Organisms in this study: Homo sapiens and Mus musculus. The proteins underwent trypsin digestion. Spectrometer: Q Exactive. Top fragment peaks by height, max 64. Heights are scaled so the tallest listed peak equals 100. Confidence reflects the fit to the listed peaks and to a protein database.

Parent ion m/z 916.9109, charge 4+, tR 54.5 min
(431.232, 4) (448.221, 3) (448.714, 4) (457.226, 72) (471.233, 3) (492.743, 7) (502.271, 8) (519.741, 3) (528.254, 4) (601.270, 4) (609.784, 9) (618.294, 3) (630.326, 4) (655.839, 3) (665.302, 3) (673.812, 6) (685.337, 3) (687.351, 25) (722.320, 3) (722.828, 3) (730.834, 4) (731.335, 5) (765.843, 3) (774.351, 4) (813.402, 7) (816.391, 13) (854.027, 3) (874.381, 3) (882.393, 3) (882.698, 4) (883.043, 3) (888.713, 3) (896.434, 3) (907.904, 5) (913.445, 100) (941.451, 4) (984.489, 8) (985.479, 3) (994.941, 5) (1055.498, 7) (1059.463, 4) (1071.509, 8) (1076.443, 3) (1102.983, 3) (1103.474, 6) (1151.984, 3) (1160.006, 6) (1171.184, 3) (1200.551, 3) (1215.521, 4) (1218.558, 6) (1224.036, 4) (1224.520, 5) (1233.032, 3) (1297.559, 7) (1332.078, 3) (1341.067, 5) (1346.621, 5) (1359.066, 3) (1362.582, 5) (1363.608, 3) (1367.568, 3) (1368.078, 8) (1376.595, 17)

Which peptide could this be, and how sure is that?
GPPRNYQQNYQNSESGEKNEGSESAPEGQAQQR (high, 99%)

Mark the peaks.
- 431.232: y3
- 448.221: y8-H2O++
- 448.714: y8-NH3++
- 457.226: y8++
- 471.233: b8++
- 492.743: y9++
- 502.271: y4
- 519.741: b9-NH3++
- 528.254: b9++
- 601.270: b10-NH3++
- 609.784: b10++
- 630.326: y5
- 665.302: b11-NH3++
- 673.812: b11++
- 685.337: b6
- 687.351: y6
- 722.320: b12-NH3++
- 722.828: b12-NH3++ iso1
- 730.834: b12++
- 731.335: b19+++
- 765.843: b13-NH3++
- 774.351: b13++
- 813.402: b7
- 816.391: y7
- 882.393: b15++
- 896.434: y8-NH3
- 913.445: y8
- 941.451: b8
- 984.489: y9
- 994.941: y19++
- 1055.498: b9
- 1059.463: y20++
- 1071.509: y10
- 1102.983: y21++
- 1160.006: y22++
- 1200.551: y11
- 1215.521: y23-NH3++
- 1218.558: b10
- 1224.036: y23++
- 1224.520: b22-NH3++
- 1233.032: b22++
- 1297.559: b23++
- 1332.078: b24-H2O++
- 1341.067: b24++
- 1346.621: b11
- 1362.582: y25++
- 1367.568: b25-H2O++
- 1368.078: b25-NH3++
- 1376.595: b25++

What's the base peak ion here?
m/z 913.445 is identified as y8, representing the last 8 residues (PEGQAQQR), charge 1+.